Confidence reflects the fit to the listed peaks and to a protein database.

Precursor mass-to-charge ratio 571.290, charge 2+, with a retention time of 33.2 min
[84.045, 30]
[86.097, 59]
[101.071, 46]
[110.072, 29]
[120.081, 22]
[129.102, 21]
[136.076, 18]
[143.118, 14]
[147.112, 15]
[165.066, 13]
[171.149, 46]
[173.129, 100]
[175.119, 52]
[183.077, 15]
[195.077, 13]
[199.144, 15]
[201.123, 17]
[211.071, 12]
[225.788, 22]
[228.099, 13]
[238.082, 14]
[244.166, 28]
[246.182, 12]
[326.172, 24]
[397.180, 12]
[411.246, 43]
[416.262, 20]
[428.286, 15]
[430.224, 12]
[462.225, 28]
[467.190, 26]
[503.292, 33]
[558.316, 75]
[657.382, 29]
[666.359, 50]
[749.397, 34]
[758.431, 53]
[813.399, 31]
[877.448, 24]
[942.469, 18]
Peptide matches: {"SLQM(ox)YSGALR": 0.99}
Chemical formula: C48H80N14O16S | Residues the ladder does not order: S1-L2, G7-L9
Identified fragments:
m/z 173.13: a(2)
m/z 86.10: imm(L/I)
m/z 175.12: y(1)
m/z 666.36: y(6)
m/z 101.07: imm(Q)
m/z 749.40: y(7)-CH4SO
m/z 503.29: y(5)
m/z 813.40: y(7)
m/z 84.05: imm(Q-NH3)
m/z 462.23: y(8)-H2O^2
m/z 877.45: y(8)-CH4SO
m/z 416.26: y(4)
m/z 136.08: imm(Y)
m/z 201.12: b(2)

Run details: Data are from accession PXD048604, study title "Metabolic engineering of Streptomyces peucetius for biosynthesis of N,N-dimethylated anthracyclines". Origin (species): Streptomyces peucetius subsp. caesius. The industrial Streptomyces peucetius strain G001 was engineered with aclarubicin and rhodomycin pathway genes and a dnrS deletion to produce N,N-dimethylated anthracyclines. Label-free quantitative proteomics of the engineered strain MAG304, grown in E1 medium and harvested after 2, 3 or 4 days, was used to check whether the P450 DoxA is abundant enough. Digestion: trypsin. Spectra from Q Exactive HF, fragmentation method HCD.